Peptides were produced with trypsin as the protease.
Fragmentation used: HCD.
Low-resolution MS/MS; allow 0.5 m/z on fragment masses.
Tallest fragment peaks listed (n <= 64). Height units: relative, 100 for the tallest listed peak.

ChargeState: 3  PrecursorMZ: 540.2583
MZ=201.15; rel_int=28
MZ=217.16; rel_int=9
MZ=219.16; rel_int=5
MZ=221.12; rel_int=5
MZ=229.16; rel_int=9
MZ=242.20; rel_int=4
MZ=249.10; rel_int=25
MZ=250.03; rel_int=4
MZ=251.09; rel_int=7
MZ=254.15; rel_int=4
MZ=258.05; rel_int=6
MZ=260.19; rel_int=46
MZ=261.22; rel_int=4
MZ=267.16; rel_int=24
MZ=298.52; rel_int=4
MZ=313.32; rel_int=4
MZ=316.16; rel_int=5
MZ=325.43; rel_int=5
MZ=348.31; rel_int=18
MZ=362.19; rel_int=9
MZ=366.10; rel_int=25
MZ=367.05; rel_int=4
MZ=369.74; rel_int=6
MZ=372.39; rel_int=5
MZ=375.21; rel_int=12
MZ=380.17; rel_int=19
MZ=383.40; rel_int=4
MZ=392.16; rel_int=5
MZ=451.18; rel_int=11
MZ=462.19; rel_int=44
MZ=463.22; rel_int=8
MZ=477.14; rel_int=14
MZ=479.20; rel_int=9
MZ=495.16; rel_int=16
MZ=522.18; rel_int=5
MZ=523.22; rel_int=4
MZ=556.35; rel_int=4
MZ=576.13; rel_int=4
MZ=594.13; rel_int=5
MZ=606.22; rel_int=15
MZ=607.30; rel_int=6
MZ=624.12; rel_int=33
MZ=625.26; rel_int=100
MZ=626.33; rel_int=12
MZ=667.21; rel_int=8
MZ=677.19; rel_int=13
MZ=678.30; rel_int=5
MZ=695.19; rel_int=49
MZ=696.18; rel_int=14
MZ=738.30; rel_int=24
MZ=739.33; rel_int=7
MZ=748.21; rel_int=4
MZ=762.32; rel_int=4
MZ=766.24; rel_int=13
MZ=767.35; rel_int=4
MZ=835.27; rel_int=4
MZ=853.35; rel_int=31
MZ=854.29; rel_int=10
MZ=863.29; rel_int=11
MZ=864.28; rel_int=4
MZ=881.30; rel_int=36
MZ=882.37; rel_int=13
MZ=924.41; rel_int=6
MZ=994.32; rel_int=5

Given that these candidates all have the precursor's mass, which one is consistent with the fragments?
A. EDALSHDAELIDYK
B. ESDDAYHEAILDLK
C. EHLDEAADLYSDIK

C, EHLDEAADLYSDIK.

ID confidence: confident
Identified fragments:
260.19	y2
375.21	y3
462.19	y4
625.26	y5
738.30	y6
369.74	y6(2+)
853.35	y7
924.41	y8
267.16	b2
380.17	b3
495.16	b4
624.12	b5
695.19	b6
348.31	b6(2+)
766.24	b7
881.30	b8
994.32	b9
242.20	y2-H2O
249.10	b2-H2O
362.19	b3-H2O
477.14	b4-H2O
606.22	b5-H2O
863.29	b8-H2O
667.21	a6
677.19	b6-H2O or y12(2+)
463.22	y4 13C
626.33	y5 13C
696.18	b6 13C
739.33	y6 13C
767.35	b7 13C
854.29	y7 13C
864.28	b8-H2O 13C
882.37	b8 13C